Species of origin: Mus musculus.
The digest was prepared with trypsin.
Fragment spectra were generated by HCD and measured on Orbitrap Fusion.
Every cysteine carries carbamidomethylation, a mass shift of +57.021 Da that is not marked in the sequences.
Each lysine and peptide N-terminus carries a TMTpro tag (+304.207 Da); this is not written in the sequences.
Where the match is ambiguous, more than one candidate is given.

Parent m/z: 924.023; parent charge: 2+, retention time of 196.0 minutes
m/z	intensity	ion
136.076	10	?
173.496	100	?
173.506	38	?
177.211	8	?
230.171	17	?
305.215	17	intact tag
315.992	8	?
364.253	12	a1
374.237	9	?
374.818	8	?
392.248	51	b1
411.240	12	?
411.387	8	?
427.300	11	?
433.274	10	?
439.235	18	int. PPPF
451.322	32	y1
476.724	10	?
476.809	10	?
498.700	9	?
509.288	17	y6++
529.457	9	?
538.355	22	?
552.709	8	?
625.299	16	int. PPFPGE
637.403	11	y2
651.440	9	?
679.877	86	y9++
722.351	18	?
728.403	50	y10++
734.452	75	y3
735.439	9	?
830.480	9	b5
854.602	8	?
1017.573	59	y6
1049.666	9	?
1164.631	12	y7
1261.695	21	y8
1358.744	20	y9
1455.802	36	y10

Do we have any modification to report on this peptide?
No reportable modification.

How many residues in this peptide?
It contains 11 residues.

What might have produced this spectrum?
SPPPFPGEPWK, probability 99%

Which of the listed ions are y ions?
y1, y2, y3, y6, y7, y8, y9 and y10.